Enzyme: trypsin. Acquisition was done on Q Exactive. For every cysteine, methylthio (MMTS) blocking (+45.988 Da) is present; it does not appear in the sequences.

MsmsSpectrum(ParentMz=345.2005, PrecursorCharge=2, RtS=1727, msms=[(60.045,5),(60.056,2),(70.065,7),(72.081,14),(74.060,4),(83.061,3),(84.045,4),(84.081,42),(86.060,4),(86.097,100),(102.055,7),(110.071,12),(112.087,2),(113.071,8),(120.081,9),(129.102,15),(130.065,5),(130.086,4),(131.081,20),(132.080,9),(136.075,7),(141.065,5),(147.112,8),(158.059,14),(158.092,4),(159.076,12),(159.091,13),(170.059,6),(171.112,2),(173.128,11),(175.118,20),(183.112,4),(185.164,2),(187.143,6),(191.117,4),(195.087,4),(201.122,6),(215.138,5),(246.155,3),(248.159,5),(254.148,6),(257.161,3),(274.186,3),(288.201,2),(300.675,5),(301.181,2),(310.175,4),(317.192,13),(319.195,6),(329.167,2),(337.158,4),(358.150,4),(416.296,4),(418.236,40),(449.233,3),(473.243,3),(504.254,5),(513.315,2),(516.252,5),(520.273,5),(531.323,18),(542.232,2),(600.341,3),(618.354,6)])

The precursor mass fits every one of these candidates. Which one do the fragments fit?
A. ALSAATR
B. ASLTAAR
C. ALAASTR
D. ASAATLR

B
In terms of matched b and y ions, the counts are 3 for A, 7 for B, 2 for C and 5 for D.

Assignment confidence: 99%
What each peak is: 175.118: y1, 246.155: y2, 317.192: y3, 418.236: y4, 531.323: y5, 618.354: y6, 159.076: b2, 158.092: y1-NH3, 513.315: y5-H2O, 257.161: y5-H2O++, 600.341: y6-H2O, 300.675: y6-H2O++, 141.065: b2-H2O, 254.148: b3-H2O, 131.081: a2, 173.128: int SL-CO, 183.112: int SL-H2O, 187.143: int LT-CO, 201.122: int SL, 215.138: int LT, 60.045: immonium S, 74.060: immonium T, 86.097: immonium L/I, 112.087: immonium R-NH3